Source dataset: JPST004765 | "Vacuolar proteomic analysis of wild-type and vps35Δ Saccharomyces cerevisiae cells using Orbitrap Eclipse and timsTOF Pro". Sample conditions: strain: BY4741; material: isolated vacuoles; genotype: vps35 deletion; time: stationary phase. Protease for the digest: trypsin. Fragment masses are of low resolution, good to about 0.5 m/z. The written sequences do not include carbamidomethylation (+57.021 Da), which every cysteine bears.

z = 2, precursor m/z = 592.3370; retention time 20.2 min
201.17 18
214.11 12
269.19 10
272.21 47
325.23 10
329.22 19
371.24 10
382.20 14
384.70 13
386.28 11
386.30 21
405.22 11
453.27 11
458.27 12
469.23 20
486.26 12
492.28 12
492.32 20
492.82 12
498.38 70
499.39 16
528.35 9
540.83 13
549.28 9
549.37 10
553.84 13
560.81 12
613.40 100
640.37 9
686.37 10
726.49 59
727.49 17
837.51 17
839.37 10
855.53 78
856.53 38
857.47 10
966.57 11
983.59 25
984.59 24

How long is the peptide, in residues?
The peptide has 10 residues.

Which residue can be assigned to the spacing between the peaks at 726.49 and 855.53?
Between the peaks lies a gap of 129.04, matching glutamate (E), for which the residue mass is 129.04.

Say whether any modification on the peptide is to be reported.
None.

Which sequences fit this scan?
  SLQELDLLPR 99%

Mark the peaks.
b2 at 201.17 | y2 at 272.21 | b3 at 329.22 | b4 at 458.27 | y8++ at 492.32 | y4 at 498.38 | y4 isotope at 499.39 | y5 at 613.40 | b6 at 686.37 | y6 at 726.49 | y6 isotope at 727.49 | y7-H2O at 837.51 | y7 at 855.53 | y7 isotope at 856.53 | y8-NH3 at 966.57 | y8 at 983.59

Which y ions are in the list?
y2, y4, y5, y6, y7 and y8.

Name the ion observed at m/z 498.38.
m/z 498.38 represents y4, namely the last 4 residues (LLPR), charge 1+.

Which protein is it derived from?
UBX domain-containing protein 6 (UBX6, P47049), residues 250 to 259.